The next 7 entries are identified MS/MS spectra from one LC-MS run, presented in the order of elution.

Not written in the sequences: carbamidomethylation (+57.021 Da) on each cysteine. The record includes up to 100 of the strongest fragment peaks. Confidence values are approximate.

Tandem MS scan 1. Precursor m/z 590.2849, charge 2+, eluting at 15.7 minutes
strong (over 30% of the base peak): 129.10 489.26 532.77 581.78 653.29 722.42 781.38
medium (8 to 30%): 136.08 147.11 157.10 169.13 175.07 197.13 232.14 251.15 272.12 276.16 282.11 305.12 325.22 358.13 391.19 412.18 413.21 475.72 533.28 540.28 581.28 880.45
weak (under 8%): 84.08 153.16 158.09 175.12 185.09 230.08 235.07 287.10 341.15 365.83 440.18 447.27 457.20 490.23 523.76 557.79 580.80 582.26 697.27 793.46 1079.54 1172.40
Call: DSPVKYEEGR
Assignment confidence: confident
Marked peaks:
489.26: y8(2+)
653.29: y5
532.77: y9(2+)
781.38: y6
581.78: precursor-NH3(2+)
581.28: precursor-H2O(2+)
282.11: b3-H2O
169.13: internal PV-CO
232.14: y2
272.12: a3
197.13: internal PV
175.07: a2
880.45: y7
391.19: y6(2+)
136.08: imm. Y
325.22: internal PVK
185.09: internal SP
490.23: y4
175.12: y1
84.08: imm. K-NH3
158.09: y1-NH3
523.76: y9-H2O(2+)
Probable second peptide in the scan: VGDNAPVIHEK/2 at m/z 589.81, with y1 147.11, b2 157.10, y3 413.21, b5 457.20, y6 722.42, y7 793.46

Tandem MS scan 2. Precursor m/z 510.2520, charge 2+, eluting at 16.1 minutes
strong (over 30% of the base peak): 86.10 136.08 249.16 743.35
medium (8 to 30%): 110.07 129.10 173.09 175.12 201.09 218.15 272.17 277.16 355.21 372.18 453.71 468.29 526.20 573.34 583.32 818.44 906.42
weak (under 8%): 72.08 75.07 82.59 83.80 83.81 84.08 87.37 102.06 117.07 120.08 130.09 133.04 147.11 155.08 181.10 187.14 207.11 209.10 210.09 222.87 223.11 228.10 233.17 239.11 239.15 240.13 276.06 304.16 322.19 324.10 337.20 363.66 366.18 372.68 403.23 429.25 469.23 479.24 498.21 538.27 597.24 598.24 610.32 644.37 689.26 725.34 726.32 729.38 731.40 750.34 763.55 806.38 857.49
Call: LYCDIHAK
Assignment confidence: confident
Marked peaks:
249.16: a2
136.08: imm. Y
743.35: y6
86.10: imm. L/I
453.71: y7(2+)
355.21: y3
906.42: y7
468.29: y4
583.32: y5
277.16: b2
218.15: y2
110.07: imm. H
372.18: y6(2+)
526.20: internal CDIH
129.10: y1-H2O
147.11: y1
209.10: internal HA
133.04: imm. C(cam)
84.08: imm. K-NH3
726.32: y6-NH3
725.34: y6-H2O
322.19: internal IHA
324.10: internal YC
130.09: y1-NH3
366.18: internal DIH
337.20: y3-H2O
363.66: y6-NH3(2+)

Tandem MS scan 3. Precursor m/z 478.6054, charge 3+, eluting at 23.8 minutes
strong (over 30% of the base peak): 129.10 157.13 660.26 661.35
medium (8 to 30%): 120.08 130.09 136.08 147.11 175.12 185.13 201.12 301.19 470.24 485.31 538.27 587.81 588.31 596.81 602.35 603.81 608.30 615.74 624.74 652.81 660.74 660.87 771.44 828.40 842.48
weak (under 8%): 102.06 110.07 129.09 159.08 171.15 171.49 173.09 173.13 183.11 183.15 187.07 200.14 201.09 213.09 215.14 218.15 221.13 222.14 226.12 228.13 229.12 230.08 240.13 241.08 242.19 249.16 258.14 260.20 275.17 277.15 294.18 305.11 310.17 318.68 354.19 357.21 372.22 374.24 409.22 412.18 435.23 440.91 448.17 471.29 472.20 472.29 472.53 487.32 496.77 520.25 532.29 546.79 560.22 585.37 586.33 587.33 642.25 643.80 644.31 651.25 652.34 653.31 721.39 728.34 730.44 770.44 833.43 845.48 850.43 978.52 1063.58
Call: IKEAFDKDINLK
Assignment confidence: confident
Marked peaks:
129.10: y1-H2O
147.11: y1
120.08: imm. F
596.81: y10(2+)
130.09: y1-NH3
588.31: b10(2+)+i
587.81: b10(2+)
602.35: y5
102.06: imm. E
260.20: y2
242.19: b2
374.24: y3
487.32: y4
496.77: y8(2+)
532.29: y9(2+)
845.48: y7
440.91: y11(3+)
730.44: y6
1063.58: y9
357.21: y3-NH3

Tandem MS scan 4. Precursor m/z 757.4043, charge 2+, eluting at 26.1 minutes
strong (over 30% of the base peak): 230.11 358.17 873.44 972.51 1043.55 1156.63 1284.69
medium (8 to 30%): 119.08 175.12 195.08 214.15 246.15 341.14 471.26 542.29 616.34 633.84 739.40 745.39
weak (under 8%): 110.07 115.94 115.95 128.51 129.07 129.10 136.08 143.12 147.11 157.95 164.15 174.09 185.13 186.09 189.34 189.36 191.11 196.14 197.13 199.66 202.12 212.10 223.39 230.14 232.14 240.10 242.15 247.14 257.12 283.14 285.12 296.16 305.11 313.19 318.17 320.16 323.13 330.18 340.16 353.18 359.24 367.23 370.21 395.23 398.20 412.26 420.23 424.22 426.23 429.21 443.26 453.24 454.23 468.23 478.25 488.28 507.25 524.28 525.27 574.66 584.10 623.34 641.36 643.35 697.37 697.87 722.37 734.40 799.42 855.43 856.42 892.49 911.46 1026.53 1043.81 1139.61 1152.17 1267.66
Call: TQQIAVQEQEIAR
Assignment confidence: confident
Marked peaks:
1043.55: y9
230.11: b2
358.17: b3
972.51: y8
873.44: y7
1156.63: y10
1284.69: y11
745.39: y6
471.26: b4
633.84: y11-H2O(2+)
616.34: y5
214.15: internal QI-CO
175.12: y1
246.15: y2
542.29: b5
341.14: b3-NH3
242.15: internal QI
212.10: b2-H2O
359.24: y3
1267.66: y11-NH3
313.19: internal QIA
856.42: y7-NH3
257.12: internal QQ
443.26: a4
488.28: y4
340.16: b3-H2O
524.28: b5-H2O
202.12: a2
697.87: y12-H2O(2+)
641.36: b6
1026.53: b9
454.23: b4-NH3
855.43: y7-H2O
330.18: a3
412.26: internal QIAV
525.27: b5-NH3
453.24: b4-H2O
1139.61: y10-NH3
185.13: internal IA

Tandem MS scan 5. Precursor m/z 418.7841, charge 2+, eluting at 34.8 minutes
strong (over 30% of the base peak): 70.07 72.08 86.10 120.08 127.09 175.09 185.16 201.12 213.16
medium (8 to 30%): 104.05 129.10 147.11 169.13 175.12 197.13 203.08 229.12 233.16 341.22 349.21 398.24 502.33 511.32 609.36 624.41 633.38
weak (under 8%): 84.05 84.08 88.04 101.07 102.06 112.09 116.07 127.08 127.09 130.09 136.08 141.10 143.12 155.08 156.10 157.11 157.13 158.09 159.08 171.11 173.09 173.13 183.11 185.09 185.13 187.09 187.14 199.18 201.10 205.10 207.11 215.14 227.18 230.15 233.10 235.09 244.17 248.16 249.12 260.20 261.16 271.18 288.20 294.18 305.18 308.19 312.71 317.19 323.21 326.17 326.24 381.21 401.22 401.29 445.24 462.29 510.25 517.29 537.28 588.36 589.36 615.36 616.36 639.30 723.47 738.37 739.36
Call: LVILGPPK
Assignment confidence: confident
Marked peaks:
86.10: imm. L/I
185.16: a2
70.07: imm. P
72.08: imm. V
213.16: b2
624.41: y6
398.24: y4
147.11: y1
341.22: y3
511.32: y5
129.10: y1-H2O
130.09: y1-NH3
84.08: imm. K-NH3
326.24: b3
244.17: y2
381.21: y4-NH3
723.47: y7
323.21: y3-H2O
312.71: y6(2+)

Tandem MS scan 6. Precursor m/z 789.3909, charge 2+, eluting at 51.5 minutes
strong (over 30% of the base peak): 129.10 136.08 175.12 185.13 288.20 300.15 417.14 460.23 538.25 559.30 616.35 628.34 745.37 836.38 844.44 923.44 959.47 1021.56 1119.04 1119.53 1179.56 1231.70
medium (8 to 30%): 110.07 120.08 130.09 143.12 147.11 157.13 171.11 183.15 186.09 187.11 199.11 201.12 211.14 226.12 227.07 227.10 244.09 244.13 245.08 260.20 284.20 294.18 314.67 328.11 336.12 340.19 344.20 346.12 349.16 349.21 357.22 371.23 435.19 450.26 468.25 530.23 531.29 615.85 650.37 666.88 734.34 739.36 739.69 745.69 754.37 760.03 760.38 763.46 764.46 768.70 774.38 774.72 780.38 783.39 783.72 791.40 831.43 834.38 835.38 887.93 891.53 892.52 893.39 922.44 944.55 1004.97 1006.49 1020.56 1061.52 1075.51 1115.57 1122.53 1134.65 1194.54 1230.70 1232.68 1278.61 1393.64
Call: LADVGYDVWVGNNR
Assignment confidence: confident
Marked peaks:
300.15: b3
1179.56: y10
745.37: y6
175.12: y1
460.23: y4
959.47: y8
136.08: imm. Y
559.30: y5
844.44: y7
185.13: b2
1122.53: y9
157.13: a2
1393.64: y12
1278.61: y11
336.12: internal GYD
435.19: internal DVGY
780.38: precursor-H2O(2+)
734.34: b7

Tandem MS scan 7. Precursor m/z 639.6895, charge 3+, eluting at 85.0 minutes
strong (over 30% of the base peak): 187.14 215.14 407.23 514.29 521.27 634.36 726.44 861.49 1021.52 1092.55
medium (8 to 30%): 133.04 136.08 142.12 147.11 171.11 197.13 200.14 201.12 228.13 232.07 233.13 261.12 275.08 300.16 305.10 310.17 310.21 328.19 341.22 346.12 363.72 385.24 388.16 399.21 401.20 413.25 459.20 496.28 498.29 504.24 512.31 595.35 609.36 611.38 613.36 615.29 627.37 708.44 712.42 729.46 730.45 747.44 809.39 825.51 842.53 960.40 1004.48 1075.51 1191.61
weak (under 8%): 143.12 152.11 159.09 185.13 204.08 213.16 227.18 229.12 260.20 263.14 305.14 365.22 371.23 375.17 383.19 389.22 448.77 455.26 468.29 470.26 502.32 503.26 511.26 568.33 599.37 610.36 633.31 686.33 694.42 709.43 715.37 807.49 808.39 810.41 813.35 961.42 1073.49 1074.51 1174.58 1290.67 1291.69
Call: LTLADIVVACNLLNPYK
Assignment confidence: confident
Marked peaks:
407.23: y3
634.36: y5
521.27: y4
1092.55: y9
861.49: y7
1021.52: y8
514.29: b5
187.14: a2
215.14: b2
726.44: b7
300.16: internal LAD
747.44: y6
147.11: y1
627.37: b6
1191.61: y10
496.28: b5-H2O
310.17: y2
609.36: b6-H2O
228.13: internal NL
133.04: imm. C(cam)
310.21: b3-H2O
197.13: b2-H2O
275.08: internal CN
233.13: internal PY-CO
261.12: internal PY
346.12: internal ACN
232.07: internal AC
401.20: internal TLAD
504.24: y4-NH3
388.16: internal CNL
1075.51: y9-NH3
459.20: internal ACNL
200.14: internal NL-CO
825.51: b8
1004.48: y8-NH3
136.08: imm. Y
341.22: internal NLL
328.19: internal DIV
201.12: internal DI-CO
171.11: internal VA
229.12: internal DI
511.26: y8(2+)
213.16: internal IV
1174.58: y10-NH3
503.26: y4-H2O
1291.69: y11+i
227.18: internal LL
143.12: internal VA-CO
204.08: internal AC-CO
1290.67: y11
455.26: internal NLLN
185.13: internal LA
375.17: internal NPY

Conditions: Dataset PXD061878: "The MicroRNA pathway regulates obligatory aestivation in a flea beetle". Sample origin: Psylliodes chrysocephalus. The sample: material: whole body, adult females (pool of 4). The protease used was trypsin. Instrument used: Q Exactive. Fragmentation used: HCD.